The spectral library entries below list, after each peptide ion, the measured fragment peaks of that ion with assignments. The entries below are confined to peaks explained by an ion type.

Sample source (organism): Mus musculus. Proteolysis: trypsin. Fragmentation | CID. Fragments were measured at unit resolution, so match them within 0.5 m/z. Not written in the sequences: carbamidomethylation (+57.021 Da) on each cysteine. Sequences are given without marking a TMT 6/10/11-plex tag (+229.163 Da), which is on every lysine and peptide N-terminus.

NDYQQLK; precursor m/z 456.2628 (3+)
  m/z:309.24 relInt:13 id:y3++
  m/z:376.03 relInt:100 id:y1
  m/z:377.00 relInt:13 id:y1 isotope
  m/z:439.72 relInt:57 id:b5++
  m/z:441.18 relInt:12 id:b2-H2O
  m/z:450.38 relInt:36 id:parent-H2O+++
  m/z:489.17 relInt:25 id:y2
  m/z:496.32 relInt:78 id:b6++
  m/z:617.19 relInt:13 id:y3
  m/z:618.09 relInt:4 id:y3 isotope
  m/z:622.14 relInt:12 id:b3
  m/z:623.27 relInt:3 id:b3 isotope
  m/z:750.01 relInt:8 id:b4
  m/z:751.04 relInt:3 id:b4 isotope
  m/z:878.43 relInt:9 id:b5
Match confidence: 0.90

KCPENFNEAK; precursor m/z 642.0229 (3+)
  m/z:374.35 relInt:27 id:b2++
  m/z:376.27 relInt:26 id:y1
  m/z:447.36 relInt:62 id:y2
  m/z:448.42 relInt:12 id:y2 isotope
  m/z:487.40 relInt:86 id:b4++
  m/z:544.63 relInt:100 id:b5++
  m/z:558.24 relInt:9 id:y3-H2O
  m/z:576.18 relInt:42 id:y3
  m/z:577.28 relInt:13 id:y3 isotope
  m/z:587.31 relInt:12 id:b1
  m/z:617.96 relInt:95 id:b6++
  m/z:675.10 relInt:84 id:b7++
  m/z:690.32 relInt:52 id:y4
  m/z:691.29 relInt:16 id:y4 isotope
  m/z:739.87 relInt:72 id:b8++
  m/z:837.29 relInt:23 id:y5
  m/z:838.33 relInt:13 id:y5 isotope
  m/z:951.33 relInt:26 id:y6
  m/z:952.30 relInt:17 id:y6 isotope
  m/z:1177.40 relInt:9 id:y8
  m/z:1178.41 relInt:8 id:y8 isotope
Match confidence: 0.99

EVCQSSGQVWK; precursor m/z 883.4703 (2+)
  m/z:331.17 relInt:7 id:a1
  m/z:359.17 relInt:26 id:b1
  m/z:376.26 relInt:43 id:y1
  m/z:377.26 relInt:6 id:y1 isotope
  m/z:430.19 relInt:6 id:a2
  m/z:458.22 relInt:25 id:b2
  m/z:562.20 relInt:76 id:y2
  m/z:563.08 relInt:12 id:y2 isotope
  m/z:590.19 relInt:7 id:a3
  m/z:618.12 relInt:24 id:b3
  m/z:655.24 relInt:7 id:y9++
  m/z:661.29 relInt:31 id:y3
  m/z:718.18 relInt:8 id:a4
  m/z:746.27 relInt:26 id:b4
  m/z:789.41 relInt:10 id:y4
  m/z:833.27 relInt:35 id:b5
  m/z:834.15 relInt:9 id:b5 isotope
  m/z:846.37 relInt:37 id:y5
  m/z:874.59 relInt:100 id:parent-H2O++
  m/z:892.33 relInt:5 id:a6
  m/z:920.20 relInt:27 id:b6
  m/z:933.38 relInt:43 id:y6
  m/z:977.34 relInt:12 id:b7
  m/z:1020.39 relInt:43 id:y7
  m/z:1021.46 relInt:6 id:y7 isotope
  m/z:1105.35 relInt:46 id:b8
  m/z:1106.39 relInt:5 id:b8 isotope
  m/z:1148.58 relInt:29 id:y8
  m/z:1204.52 relInt:74 id:b9
  m/z:1308.51 relInt:47 id:y9
  m/z:1309.63 relInt:8 id:y9 isotope
  m/z:1362.48 relInt:7 id:a10
  m/z:1390.49 relInt:52 id:b10
  m/z:1391.49 relInt:8 id:b10 isotope
  m/z:1407.57 relInt:29 id:y10
  m/z:1408.48 relInt:18 id:y10 isotope
Match confidence: 0.99

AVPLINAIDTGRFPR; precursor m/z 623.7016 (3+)
  m/z:272.07 relInt:7 id:y2
  m/z:301.25 relInt:9 id:b1
  m/z:362.27 relInt:9 id:b5++
  m/z:367.29 relInt:100 id:y6++
  m/z:372.25 relInt:4 id:a2
  m/z:400.27 relInt:20 id:b2
  m/z:419.32 relInt:16 id:y3
  m/z:424.68 relInt:4 id:y7++
  m/z:454.59 relInt:10 id:b7++
  m/z:610.27 relInt:38 id:b4
  m/z:614.47 relInt:8 id:y5-H2O
  m/z:617.77 relInt:41 id:parent-H2O+++
  m/z:723.45 relInt:13 id:b5
  m/z:724.33 relInt:3 id:b5 isotope
  m/z:725.90 relInt:16 id:b12++
  m/z:733.27 relInt:6 id:y6
  m/z:735.42 relInt:41 id:y13++
  m/z:784.69 relInt:10 id:y14++
  m/z:799.38 relInt:15 id:b13++
  m/z:831.33 relInt:24 id:y7-NH3
  m/z:837.43 relInt:5 id:b6
  m/z:847.83 relInt:16 id:b14++
  m/z:1136.62 relInt:31 id:b9
Match confidence: 0.99

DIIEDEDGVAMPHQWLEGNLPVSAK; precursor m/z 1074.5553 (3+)
  m/z:376.16 relInt:6 id:y1
  m/z:534.22 relInt:14 id:y3
  m/z:700.25 relInt:7 id:b4
  m/z:730.26 relInt:100 id:y5
  m/z:731.36 relInt:41 id:y5 isotope
  m/z:815.27 relInt:23 id:b5
  m/z:816.28 relInt:8 id:b5 isotope
  m/z:826.15 relInt:7 id:b13++
  m/z:843.29 relInt:17 id:y6
  m/z:844.38 relInt:6 id:y6 isotope
  m/z:854.55 relInt:13 id:y13++
  m/z:890.61 relInt:49 id:b14++
  m/z:903.24 relInt:84 id:y14++
  m/z:957.35 relInt:7 id:y7
  m/z:983.68 relInt:38 id:b15++
  m/z:1004.26 relInt:15 id:y16++
  m/z:1014.36 relInt:40 id:y8
  m/z:1015.50 relInt:15 id:y8 isotope
  m/z:1039.93 relInt:32 id:b16++
  m/z:1041.32 relInt:6 id:b7-H2O
  m/z:1059.26 relInt:37 id:b7
  m/z:1060.28 relInt:14 id:b7 isotope
  m/z:1082.29 relInt:19 id:y18++
  m/z:1104.57 relInt:41 id:b17++
  m/z:1116.21 relInt:8 id:b8
  m/z:1133.36 relInt:14 id:b18++
  m/z:1143.41 relInt:22 id:y9
  m/z:1144.53 relInt:18 id:y9 isotope
  m/z:1190.40 relInt:49 id:b19++
  m/z:1204.31 relInt:22 id:y20++
  m/z:1215.30 relInt:15 id:b9
  m/z:1216.32 relInt:9 id:b9 isotope
  m/z:1238.04 relInt:11 id:b20-NH3++ or b20-H2O++
  m/z:1246.21 relInt:18 id:b20++
  m/z:1256.46 relInt:16 id:y10
  m/z:1257.57 relInt:13 id:y10 isotope
  m/z:1261.97 relInt:6 id:y21++
  m/z:1286.37 relInt:23 id:b10
  m/z:1287.46 relInt:19 id:b10 isotope
  m/z:1417.39 relInt:44 id:b11
  m/z:1418.39 relInt:39 id:b11 isotope
  m/z:1442.56 relInt:16 id:y11
  m/z:1443.59 relInt:16 id:y11 isotope
  m/z:1651.44 relInt:6 id:b13
Match confidence: 0.99

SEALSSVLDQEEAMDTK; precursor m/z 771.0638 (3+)
  m/z:376.34 relInt:33 id:y1
  m/z:377.43 relInt:7 id:y1 isotope
  m/z:508.83 relInt:11 id:b8++
  m/z:592.34 relInt:31 id:y3
  m/z:593.28 relInt:10 id:y3 isotope
  m/z:630.19 relInt:10 id:b4 or b10++
  m/z:685.96 relInt:4 id:b11-H2O++
  m/z:695.04 relInt:39 id:b11++
  m/z:717.42 relInt:10 id:b5
  m/z:723.39 relInt:15 id:y4
  m/z:724.30 relInt:9 id:y4 isotope
  m/z:745.57 relInt:15 id:y11-H2O++
  m/z:750.53 relInt:16 id:b12-H2O++
  m/z:759.22 relInt:67 id:b12++
  m/z:765.26 relInt:13 id:parent-H2O+++
  m/z:795.16 relInt:100 id:b13++
  m/z:903.43 relInt:10 id:b7
  m/z:904.27 relInt:6 id:b7 isotope
  m/z:918.22 relInt:6 id:b15++
  m/z:923.35 relInt:7 id:y6
  m/z:959.53 relInt:5 id:b16-H2O++
  m/z:968.24 relInt:31 id:b16++
  m/z:1016.66 relInt:11 id:b8
  m/z:1017.52 relInt:9 id:b8 isotope
Match confidence: 0.99